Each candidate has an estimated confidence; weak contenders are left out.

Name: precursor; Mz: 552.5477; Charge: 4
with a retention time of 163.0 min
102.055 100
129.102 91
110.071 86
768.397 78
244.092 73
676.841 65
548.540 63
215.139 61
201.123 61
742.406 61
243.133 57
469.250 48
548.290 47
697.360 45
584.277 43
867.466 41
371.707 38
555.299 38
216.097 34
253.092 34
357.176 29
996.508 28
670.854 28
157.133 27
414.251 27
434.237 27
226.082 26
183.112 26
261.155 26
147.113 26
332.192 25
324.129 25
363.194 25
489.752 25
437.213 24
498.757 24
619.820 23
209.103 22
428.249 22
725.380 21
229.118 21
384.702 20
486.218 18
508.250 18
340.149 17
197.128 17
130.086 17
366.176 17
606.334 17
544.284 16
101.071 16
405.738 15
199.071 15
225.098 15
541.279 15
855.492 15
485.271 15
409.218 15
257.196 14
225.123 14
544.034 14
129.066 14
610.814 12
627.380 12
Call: KKLEQDINELEVALDHANK, confident
Modified residues: none; Molecular formula: C95H159N27O33; Calculated monoisotopic mass: 2206.1594 Da; Precursor mass error: +1.1 ppm; Cleavages seen: 15 of 18; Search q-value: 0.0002; From protein: BMA-MYO-3 (Bma-myo-3, A0A1P6BIP7); Protein's organism: Brugia malayi; Precursor neutral mass: 2206.162 Da
Labelled peaks: 102.055 [E immonium], 129.102 [b2++], 110.071 [H immonium], 768.397 [y7+], 244.092 [internal QD], 676.841 [y12++], 548.540 [precursor-NH3++++ iso1], 215.139 [internal LE-CO], 201.123 [internal DI-CO], 742.406 [b6+], 243.133 [internal LE], 469.250 [y4+], 548.290 [precursor-NH3++++], 697.360 [y6+], 584.277 [y5+], 867.466 [y8+], 371.707 [b6++], 555.299 [y10++], 216.097 [internal QD-CO], 253.092 [internal DH], 357.176 [internal QDI], 996.508 [y9+], 670.854 [b11++], 434.237 [y8++], 261.155 [y2+], 147.113 [y1+], 332.192 [y3+], 324.129 [internal DHA], 363.194 [b6-NH3++], 489.752 [y9-H2O++], 437.213 [internal ALDH], 498.757 [y9++], 619.820 [y11++], 209.103 [internal HA], 428.249 [b7++], 725.380 [b6-NH3+], 229.118 [internal DI], 384.702 [y7++], 486.218 [internal LEQD], 130.086 [y1-NH3+], 366.176 [internal LDH], 606.334 [b10++], 101.071 [Q immonium], 225.098 [internal DH-CO], 541.279 [b9-NH3++], 855.492 [b7+], 485.271 [b8++], 257.196 [b2+], 225.123 [internal LE-H2O], 610.814 [y11-H2O++], 627.380 [b5+]

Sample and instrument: Organism(s): Brugia malayi. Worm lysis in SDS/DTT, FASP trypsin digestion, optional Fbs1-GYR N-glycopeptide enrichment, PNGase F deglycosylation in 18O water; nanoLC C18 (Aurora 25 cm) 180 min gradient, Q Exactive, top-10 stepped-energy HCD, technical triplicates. Recorded for this sample: material: whole worms; time: adult male; treatment: PNGase F deglycosylation in 18O water; extract: total tryptic peptides (no enrichment). Peptides were produced with trypsin as the protease. Spectrometer: Q Exactive.